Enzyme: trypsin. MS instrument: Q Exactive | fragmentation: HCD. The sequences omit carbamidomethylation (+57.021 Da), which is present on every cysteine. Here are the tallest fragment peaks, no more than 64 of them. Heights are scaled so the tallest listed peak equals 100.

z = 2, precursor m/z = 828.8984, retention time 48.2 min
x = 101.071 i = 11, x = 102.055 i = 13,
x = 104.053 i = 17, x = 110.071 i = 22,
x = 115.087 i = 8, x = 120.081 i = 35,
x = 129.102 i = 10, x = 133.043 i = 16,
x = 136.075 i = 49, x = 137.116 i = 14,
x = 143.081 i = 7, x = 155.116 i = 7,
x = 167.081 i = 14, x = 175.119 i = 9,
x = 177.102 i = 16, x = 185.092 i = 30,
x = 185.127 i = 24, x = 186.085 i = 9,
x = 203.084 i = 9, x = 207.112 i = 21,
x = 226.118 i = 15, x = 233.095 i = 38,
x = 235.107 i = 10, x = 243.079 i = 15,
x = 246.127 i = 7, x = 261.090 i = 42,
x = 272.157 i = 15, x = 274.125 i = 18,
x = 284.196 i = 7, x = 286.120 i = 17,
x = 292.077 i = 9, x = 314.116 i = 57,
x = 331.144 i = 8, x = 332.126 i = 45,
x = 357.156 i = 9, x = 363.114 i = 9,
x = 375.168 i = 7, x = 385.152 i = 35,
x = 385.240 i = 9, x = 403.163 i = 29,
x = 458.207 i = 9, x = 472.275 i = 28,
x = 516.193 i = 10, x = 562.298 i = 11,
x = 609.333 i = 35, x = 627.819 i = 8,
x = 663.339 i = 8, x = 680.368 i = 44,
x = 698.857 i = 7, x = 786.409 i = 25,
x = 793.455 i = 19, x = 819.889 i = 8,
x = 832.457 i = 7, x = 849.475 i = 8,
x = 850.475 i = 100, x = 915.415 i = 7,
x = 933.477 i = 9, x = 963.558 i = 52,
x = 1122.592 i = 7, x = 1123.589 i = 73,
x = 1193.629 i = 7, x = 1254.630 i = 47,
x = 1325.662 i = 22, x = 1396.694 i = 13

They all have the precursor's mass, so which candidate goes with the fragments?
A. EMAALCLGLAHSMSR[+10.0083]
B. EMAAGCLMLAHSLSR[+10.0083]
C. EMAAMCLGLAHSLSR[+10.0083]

The answer is EMAAMCLGLAHSLSR[+10.0083], option C.

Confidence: confident, 99%
Interpreted peaks: 102.06 -> a1, 104.05 -> imm M, 110.07 -> imm H, 115.09 -> int. AA-CO, 133.04 -> imm C(cam), 143.08 -> int. AA, 185.13 -> y1, 203.08 -> int. MA, 233.10 -> a2, 243.08 -> b2-H2O, 261.09 -> b2, 272.16 -> y2, 284.20 -> int. LGL, 292.08 -> int. MC, 314.12 -> b3-H2O, 331.14 -> int. CLG, 332.13 -> b3, 363.11 -> int. AMC, 375.17 -> a4, 385.15 -> b4-H2O, 385.24 -> y3, 403.16 -> b4, 472.28 -> y4, 516.19 -> b5-H2O, 562.30 -> y10^2, 609.33 -> y5, 627.82 -> y11^2, 663.34 -> y12^2, 680.37 -> y6, 698.86 -> y13^2, 793.46 -> y7, 819.89 -> prec-H2O^2, 832.46 -> y8-H2O, 850.48 -> y8, 963.56 -> y9, 1123.59 -> y10, 1254.63 -> y11, 1325.66 -> y12, 1396.69 -> y13